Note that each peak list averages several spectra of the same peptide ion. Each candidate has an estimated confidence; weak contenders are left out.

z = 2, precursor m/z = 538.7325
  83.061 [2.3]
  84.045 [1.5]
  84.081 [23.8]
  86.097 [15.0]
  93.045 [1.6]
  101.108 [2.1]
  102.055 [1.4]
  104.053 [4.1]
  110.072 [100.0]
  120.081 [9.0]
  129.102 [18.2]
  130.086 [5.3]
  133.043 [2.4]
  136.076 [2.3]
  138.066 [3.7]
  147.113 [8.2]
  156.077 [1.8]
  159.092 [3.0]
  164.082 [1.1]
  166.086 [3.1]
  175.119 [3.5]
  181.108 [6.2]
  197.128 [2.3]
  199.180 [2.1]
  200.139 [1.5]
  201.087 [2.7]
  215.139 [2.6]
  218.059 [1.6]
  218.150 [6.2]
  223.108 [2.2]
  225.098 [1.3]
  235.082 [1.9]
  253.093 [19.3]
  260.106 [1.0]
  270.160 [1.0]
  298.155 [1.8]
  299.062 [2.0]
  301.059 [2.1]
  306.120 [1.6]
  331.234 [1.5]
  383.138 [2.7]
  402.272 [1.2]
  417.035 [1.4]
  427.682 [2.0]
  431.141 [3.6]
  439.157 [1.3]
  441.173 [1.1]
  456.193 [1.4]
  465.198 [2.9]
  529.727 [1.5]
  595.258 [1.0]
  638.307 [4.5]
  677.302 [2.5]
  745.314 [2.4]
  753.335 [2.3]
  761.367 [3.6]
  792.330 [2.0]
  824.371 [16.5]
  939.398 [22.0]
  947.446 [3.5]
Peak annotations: 166.086 -> y1, 223.108 -> y2, 383.138 -> y3, 638.307 -> y5, 753.335 -> y6, 824.371 -> y7, 939.398 -> y8, 253.093 -> b2, 439.157 -> b4, 595.258 -> b5, 427.682 -> b7++, 456.193 -> b8++, 235.082 -> b2-H2O, 306.120 -> b3-H2O, 677.302 -> b6-NH3, 225.098 -> a2, 529.727 -> parent-H2O++, 218.059 -> internal-C[Carbamidomethyl]G, 260.106 -> internal-VC[Carbamidomethyl], 110.072 -> immonium H, 120.081 -> immonium F, 133.043 -> immonium C(cam)
Match: HDADRVC[Carbamidomethyl]GF
Est. probability: 0.99
Could also be: none close
Formula: C44H65N15O15S; Share of listed intensity explained: 57%; Bond coverage: 8 of 8; From protein: Bifunctional protein TrpGD (trpGD, P00904); Protein's organism: Escherichia coli; Residues whose order the peaks leave open: none

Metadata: The sample derives from Escherichia coli. Precursors were fragmented using HCD.